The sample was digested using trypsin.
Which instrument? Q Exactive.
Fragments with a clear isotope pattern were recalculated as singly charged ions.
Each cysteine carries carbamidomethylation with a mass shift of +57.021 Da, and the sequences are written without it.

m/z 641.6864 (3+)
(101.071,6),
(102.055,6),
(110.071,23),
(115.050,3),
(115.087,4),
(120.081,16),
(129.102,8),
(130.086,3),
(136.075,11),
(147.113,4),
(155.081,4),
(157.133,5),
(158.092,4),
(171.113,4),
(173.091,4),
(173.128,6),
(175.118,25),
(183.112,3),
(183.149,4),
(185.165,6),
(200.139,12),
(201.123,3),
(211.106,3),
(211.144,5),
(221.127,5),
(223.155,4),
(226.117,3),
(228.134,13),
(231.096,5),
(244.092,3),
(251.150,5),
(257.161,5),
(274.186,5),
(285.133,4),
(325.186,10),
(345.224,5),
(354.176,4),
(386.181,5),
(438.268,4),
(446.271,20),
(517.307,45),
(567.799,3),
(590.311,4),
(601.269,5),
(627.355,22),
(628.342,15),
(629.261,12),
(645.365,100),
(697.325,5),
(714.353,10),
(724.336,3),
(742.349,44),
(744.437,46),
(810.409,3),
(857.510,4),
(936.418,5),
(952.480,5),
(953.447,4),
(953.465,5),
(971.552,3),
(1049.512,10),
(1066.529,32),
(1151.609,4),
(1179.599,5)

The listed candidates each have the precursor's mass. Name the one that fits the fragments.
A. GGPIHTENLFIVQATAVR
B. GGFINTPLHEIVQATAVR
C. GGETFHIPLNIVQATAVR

Option: C; peptide: GGETFHIPLNIVQATAVR.

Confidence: 0.99
Fragment matches: 175.12 [y1+ +R], 274.19 [y2+ +V], 345.22 [y3+ +A], 446.27 [y4+ +T], 517.31 [y5+ +A], 645.37 [y6+ +Q], 744.44 [y7+ +V], 857.51 [y8+ +I], 971.55 [y9+ +N], 115.05 [b2+ +GG], 244.09 [b3+ +E], 629.26 [b6+ +TFH], 742.35 [b7+ +I], 952.48 [b9+ +PL], 1066.53 [b10+ +N], 590.31 [b11++ +I], 158.09 [y1-NH3+], 257.16 [y2-NH3+], 627.36 [y6-H2O+], 628.34 [y6-NH3+], 724.34 [b7-H2O+], 601.27 [a6+], 714.35 [a7+], 155.08 [internal-AT-H2O], 171.11 [internal-AV], 173.09 [internal-AT], 183.15 [internal-IP-CO], 200.14 [internal-LN-CO], 211.14 [internal-IP], 223.16 [internal-HI-CO], 228.13 [internal-LN], 231.10 [internal-ET], 251.15 [internal-HI], 285.13 [internal-FH], 325.19 [internal-PLN], 386.18 [internal-TFH], 438.27 [internal-IPLN], 101.07 [Imm-Q], 102.06 [Imm-E], 110.07 [Imm-H], 120.08 [Imm-F]